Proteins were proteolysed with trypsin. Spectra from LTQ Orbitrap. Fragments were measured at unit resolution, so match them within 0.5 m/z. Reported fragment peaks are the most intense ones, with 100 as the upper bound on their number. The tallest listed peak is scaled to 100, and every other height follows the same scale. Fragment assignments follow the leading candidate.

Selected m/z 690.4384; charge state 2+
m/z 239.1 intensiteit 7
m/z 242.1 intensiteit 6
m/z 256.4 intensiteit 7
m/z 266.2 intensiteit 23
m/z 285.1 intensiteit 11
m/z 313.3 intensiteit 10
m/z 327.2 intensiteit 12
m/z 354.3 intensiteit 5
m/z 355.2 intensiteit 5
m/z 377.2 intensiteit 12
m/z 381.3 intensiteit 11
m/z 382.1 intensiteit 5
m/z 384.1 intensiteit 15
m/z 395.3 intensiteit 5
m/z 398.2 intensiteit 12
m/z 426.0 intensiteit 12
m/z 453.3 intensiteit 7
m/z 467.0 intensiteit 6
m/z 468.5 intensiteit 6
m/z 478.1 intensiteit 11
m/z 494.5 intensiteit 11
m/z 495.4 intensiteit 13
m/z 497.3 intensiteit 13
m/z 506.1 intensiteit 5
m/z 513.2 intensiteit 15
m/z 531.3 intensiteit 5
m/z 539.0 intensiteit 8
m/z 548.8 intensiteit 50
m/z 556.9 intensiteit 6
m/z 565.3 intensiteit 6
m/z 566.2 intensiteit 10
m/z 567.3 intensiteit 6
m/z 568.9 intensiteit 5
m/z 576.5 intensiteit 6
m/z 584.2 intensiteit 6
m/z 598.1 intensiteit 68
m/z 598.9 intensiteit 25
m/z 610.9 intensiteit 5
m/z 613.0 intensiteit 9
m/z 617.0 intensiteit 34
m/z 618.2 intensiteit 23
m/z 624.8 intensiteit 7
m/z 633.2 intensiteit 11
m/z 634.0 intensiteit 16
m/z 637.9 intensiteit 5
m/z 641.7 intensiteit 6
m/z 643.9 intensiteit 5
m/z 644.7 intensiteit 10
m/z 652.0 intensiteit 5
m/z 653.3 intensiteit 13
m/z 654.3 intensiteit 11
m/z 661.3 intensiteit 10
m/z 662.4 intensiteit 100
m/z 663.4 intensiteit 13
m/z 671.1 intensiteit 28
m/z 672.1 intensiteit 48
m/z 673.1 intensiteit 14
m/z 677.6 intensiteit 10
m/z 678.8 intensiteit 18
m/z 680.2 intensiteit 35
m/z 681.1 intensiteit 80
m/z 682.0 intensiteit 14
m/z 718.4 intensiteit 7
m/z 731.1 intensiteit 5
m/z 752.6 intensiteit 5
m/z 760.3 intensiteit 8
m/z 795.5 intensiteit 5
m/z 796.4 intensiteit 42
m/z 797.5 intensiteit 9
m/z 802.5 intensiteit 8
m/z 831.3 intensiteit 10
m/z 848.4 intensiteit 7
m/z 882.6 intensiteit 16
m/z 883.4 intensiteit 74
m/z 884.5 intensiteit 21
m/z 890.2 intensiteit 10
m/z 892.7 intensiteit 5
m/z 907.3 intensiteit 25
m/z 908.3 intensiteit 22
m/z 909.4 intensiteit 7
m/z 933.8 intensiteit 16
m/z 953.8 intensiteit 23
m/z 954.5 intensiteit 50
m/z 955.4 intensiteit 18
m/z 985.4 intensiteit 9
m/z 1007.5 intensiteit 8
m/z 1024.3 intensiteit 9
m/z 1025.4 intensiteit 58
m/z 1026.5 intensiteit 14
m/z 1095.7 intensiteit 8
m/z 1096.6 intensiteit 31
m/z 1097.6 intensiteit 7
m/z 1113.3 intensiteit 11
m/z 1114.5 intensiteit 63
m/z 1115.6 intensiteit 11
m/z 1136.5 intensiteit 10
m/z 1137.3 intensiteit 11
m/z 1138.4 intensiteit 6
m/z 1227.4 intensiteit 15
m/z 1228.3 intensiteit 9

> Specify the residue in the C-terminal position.
It is lysine (K).

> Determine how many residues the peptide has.
14 residues in total.

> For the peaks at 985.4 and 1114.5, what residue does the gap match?
The residue mass of glutamate (E) is 129.0, which matches the gap of 129.1.

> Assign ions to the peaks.
y6 662.4
precursor-H2O^2 681.1
y8 883.4
y12^2 598.1
b12 1114.5
y10 1025.4
y11^2 548.8
y9 954.5
y7 796.4
y11 1096.6
y2 or b3-H2O 266.2
y8+i 884.5
y9+i 955.4
y13^2 634.0
y10^2 513.2
y10+i 1026.5
y6+i 663.4
b6 497.3
a5 398.2
b5 426.0
y3-H2O 377.2
a4 327.2
b12+i 1115.6
y4 494.5
b7-H2O 566.2
b11 985.4
y7+i 797.5
y10-H2O 1007.5
b8 718.4
y5 565.3
b7 584.2
y3 395.3

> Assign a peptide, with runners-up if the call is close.
IAVAAASK[Label:13C(6)]PAVEIK[Label:13C(6)], 99%

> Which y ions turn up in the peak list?
y3, y4, y5, y6, y7, y8, y9, y10, y11, y12 and y13.

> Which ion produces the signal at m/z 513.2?
m/z 513.2 is due to y10^2, that is, the last 10 residues (AASKPAVEIK), charge 2+.